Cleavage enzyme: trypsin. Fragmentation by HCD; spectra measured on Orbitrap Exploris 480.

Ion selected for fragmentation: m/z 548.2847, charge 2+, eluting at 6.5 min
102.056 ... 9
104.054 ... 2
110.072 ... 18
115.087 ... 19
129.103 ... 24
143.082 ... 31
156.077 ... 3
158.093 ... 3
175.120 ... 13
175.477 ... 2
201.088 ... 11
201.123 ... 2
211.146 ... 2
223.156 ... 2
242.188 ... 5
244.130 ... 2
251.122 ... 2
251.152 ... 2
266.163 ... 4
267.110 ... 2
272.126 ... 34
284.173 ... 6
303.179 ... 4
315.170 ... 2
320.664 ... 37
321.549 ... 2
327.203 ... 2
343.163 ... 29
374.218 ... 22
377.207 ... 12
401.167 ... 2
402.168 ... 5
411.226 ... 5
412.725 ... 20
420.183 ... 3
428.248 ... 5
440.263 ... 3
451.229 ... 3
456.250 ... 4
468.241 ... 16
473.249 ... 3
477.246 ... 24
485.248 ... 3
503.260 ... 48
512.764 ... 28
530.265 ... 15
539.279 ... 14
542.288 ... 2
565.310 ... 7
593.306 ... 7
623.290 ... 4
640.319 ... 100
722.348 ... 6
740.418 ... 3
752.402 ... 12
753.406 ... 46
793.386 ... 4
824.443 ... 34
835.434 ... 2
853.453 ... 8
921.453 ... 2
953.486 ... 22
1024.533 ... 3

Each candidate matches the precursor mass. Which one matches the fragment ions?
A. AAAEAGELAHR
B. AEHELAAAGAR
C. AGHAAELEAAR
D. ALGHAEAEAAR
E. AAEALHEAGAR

E fits best. Match counts for b and y ions: 10 for A, 9 for B, 4 for C, 4 for D and 22 for E.

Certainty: 0.99
Ion assignments: 640.32 = y6+ | 503.26 = y5+ | 753.41 = y7+ | 320.66 = y6++ | 824.44 = y8+ | 272.13 = b3+ | 143.08 = b2+ | 343.16 = b4+ | 512.76 = y10++ | 477.25 = y9++ | 374.22 = y4+ | 953.49 = y9+ | 412.73 = y8++ | 115.09 = a2+ | 110.07 = H immonium | 468.24 = y9-H2O++ | 539.28 = prec-H2O++ | 175.12 = y1+ | 377.21 = y7++ | 201.09 = internal AE | 102.06 = E immonium | 593.31 = b6+ | 565.31 = a6+ | 722.35 = b7+ | 793.39 = b8+ | 303.18 = y3+ | 623.29 = y6-NH3+ | 456.25 = b5+ | 485.25 = y5-H2O+ | 158.09 = y1-NH3+ | 451.23 = internal EALH | 1024.53 = y10+ | 244.13 = a3+ | 251.15 = internal LH | 267.11 = internal HE | 921.45 = b10+ | 223.16 = internal LH-CO | 315.17 = a4+